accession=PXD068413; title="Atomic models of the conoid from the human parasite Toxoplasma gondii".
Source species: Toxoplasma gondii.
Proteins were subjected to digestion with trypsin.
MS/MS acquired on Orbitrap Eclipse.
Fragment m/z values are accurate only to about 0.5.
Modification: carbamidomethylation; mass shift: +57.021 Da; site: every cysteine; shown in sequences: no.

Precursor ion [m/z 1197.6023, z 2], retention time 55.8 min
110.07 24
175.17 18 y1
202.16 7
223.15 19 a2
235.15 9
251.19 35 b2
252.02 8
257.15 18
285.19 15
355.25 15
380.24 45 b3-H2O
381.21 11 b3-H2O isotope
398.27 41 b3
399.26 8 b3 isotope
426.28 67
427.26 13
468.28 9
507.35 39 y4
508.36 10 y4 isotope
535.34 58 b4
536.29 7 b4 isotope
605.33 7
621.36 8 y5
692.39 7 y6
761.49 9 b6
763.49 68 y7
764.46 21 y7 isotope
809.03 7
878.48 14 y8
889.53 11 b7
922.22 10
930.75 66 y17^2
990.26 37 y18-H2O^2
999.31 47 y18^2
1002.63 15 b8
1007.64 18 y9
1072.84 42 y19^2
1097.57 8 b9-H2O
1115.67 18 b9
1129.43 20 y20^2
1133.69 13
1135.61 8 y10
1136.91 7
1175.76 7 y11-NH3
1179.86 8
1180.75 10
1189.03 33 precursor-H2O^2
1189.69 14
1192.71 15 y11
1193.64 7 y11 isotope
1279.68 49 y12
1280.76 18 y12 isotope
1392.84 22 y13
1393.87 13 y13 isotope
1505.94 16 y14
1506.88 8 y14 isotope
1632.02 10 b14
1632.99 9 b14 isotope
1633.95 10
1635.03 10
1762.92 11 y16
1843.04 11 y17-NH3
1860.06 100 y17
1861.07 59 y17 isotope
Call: HLFHPEQLISGKEDAANNFAR (99%)
Mods: none; Molecular formula: C106H160N32O32; Cleavages seen: 18 of 20; Protein: Tubulin alpha chain (P10873); Observed mass: 2393.190 Da; Residues the ladder does not order: N18-A20